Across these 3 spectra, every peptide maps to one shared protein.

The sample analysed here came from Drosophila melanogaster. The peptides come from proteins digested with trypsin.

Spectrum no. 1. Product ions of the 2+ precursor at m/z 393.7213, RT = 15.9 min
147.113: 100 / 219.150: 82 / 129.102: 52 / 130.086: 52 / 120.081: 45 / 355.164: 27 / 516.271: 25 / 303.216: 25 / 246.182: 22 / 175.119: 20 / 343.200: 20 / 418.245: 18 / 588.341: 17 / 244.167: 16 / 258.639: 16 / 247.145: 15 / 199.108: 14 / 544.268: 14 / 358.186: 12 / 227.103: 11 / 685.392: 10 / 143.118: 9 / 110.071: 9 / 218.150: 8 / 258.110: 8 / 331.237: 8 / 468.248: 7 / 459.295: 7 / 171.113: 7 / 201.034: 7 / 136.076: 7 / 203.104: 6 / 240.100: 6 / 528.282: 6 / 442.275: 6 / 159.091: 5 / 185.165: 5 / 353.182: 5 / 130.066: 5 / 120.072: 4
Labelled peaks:
147.113	y1
218.150	y2
331.237	y3
459.295	y4
588.341	y5
685.392	y6
343.200	y6^2
199.108	b2
129.102	y1-H2O
130.086	y1-NH3
442.275	y4-NH3
171.113	a2
355.164	internal-PEQ
468.248	internal-PEQL
Candidates, best first:
  TPEQLAK: secure, 99%

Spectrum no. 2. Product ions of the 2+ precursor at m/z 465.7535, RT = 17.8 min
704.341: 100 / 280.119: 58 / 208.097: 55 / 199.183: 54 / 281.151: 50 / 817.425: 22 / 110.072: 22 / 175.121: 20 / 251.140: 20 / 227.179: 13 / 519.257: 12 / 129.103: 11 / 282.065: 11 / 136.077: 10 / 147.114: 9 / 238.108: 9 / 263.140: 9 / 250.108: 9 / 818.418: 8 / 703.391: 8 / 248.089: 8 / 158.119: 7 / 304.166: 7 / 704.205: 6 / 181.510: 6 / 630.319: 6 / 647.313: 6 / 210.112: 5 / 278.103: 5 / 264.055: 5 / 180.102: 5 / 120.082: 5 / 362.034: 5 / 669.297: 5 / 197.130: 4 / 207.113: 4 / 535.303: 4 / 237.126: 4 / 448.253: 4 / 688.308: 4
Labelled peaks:
175.121	y1
304.166	y2
519.257	y4
647.313	y5
704.341	y6
817.425	y7
227.179	b2
199.183	a2
Candidates, best first:
  LLGQTNER: secure, 99%

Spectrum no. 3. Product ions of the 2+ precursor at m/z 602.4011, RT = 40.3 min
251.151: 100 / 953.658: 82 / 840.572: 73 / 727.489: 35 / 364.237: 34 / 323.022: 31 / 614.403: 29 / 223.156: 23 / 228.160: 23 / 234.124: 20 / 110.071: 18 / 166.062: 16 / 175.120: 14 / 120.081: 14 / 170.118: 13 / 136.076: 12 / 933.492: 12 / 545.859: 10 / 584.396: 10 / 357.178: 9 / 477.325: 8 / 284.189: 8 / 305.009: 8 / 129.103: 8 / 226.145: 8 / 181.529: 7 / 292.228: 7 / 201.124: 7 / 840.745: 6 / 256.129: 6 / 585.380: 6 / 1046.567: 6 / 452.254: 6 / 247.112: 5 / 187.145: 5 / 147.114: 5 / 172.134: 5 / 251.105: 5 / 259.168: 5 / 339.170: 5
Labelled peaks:
175.120	y1
614.403	y6
727.489	y7
840.572	y8
953.658	y9
545.859	y10^2
251.151	b2
364.237	b3
477.325	b4
223.156	a2
110.071	H immonium
Candidates, best first:
  LHILLGLLGVR: secure, 99%

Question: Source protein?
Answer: RNA helicase (Rs1, Q7JQN4).

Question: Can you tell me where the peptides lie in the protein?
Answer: LHILLGLLGVR (419-429), LLGQTNER (577-584), TPEQLAK (658-664).

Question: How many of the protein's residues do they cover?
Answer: 26 of the 782 residues, or 3%.